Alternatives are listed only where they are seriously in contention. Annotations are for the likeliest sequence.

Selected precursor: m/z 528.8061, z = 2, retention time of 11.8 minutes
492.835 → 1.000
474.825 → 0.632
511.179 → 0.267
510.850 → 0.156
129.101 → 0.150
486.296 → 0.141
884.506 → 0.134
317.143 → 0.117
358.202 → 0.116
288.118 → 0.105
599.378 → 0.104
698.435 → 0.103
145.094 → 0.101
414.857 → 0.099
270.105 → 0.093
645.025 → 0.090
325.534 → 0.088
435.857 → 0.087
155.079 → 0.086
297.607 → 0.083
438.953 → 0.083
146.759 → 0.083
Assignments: y(1)-H2O (129.101), y(5) (486.296), y(9) (884.506), y(4) (358.202), b(3) (288.118), y(6) (599.378), a(2) (145.094), b(3)-H2O (270.105), b(2)-H2O (155.079)
Putative IDs:
  ATDAVIKGPGK [99%]
Modified residues: none
Elemental formula: C46H81N13O15
Calculated mass: 1055.5975 Da
Explained intensity: 26%
Backbone bonds with an ion: 5 of 10
Source protein: Cytosolic isocitrate dehydrogenase [NADP] (CICDH, Q9SRZ6)
Residues: 143-153
Order not fixed by the main ion series: A1-T2, A4-V5, G8-K11

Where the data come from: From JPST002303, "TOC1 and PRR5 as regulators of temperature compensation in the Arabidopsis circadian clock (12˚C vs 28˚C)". The specimen is from Arabidopsis thaliana. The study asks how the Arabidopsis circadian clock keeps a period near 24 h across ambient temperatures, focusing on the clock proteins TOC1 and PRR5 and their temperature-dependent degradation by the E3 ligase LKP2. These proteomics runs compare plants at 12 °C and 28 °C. The digest was prepared with trypsin. Mass spectrometer: Orbitrap Exploris 480. Fragmentation method: HCD.